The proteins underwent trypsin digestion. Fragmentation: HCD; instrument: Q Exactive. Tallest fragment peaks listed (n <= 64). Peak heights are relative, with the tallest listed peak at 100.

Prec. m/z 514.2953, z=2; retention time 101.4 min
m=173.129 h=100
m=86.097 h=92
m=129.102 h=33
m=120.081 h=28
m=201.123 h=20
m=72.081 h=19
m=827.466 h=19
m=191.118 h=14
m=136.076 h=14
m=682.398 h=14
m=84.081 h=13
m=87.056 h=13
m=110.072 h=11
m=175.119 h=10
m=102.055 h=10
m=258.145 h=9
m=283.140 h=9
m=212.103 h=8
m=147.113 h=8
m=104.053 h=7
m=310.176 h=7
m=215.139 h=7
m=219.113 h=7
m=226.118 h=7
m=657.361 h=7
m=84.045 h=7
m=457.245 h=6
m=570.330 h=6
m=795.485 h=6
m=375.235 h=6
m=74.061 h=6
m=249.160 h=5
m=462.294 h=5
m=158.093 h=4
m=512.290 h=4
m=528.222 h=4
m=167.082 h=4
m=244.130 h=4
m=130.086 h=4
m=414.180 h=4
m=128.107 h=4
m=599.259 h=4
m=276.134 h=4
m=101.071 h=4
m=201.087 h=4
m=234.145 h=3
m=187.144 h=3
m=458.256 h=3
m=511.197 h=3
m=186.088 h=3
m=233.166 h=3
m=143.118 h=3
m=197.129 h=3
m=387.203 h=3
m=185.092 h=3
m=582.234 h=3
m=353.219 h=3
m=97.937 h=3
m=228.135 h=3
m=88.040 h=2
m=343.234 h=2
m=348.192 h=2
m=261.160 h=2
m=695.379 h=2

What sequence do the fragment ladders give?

Precursor m/z = 514.2953, charge = 2+, neutral mass = 1026.576 Da.

y-ion series, C-terminus onward, starting at 19.018 (water plus a proton):
y1 147.113: +128.095 = K
y2 310.176: +163.063 = Y
y3 457.245: +147.069 = F
y4 570.330: +113.085 = L/I
y5 657.361: +87.031 = S
y7 827.466: +170.105 = tentatively A + V, or G + L/I, order unknown
Subtract the last y ion from the whole peptide (MH+): 200.12 = tentatively L/I + S, or T + V, order unknown

From a start of one proton (1.007), the b ions read from the N-terminal end:
b2 201.123: +200.116 = tentatively L/I + S, or T + V, order unknown
b3 258.145: +57.022 = G

Joining the ladders at b 258.145 and y 657.361: 113.08 = L/I

Sequence with mass gaps: (200.116 Da)GLSLFYK. Read L as L or I.

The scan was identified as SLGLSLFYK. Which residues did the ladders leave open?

- SL: calculated 200.116, observed 200.116
The whole peptide comes to 1026.575 Da, against 1026.576 measured.

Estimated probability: 99%
Identified fragments:
147.113	y_1
310.176	y_2
457.245	y_3
570.330	y_4
657.361	y_5
827.466	y_7
201.123	b_2
258.145	b_3
129.102	y_1-H2O
130.086	y_1-NH3
353.219	b_4-H2O
173.129	a_2
233.166	internal-LF-CO
261.160	internal-LF
348.192	internal-SLF
84.081	immonium K-NH3
86.097	immonium L/I
120.081	immonium F
136.076	immonium Y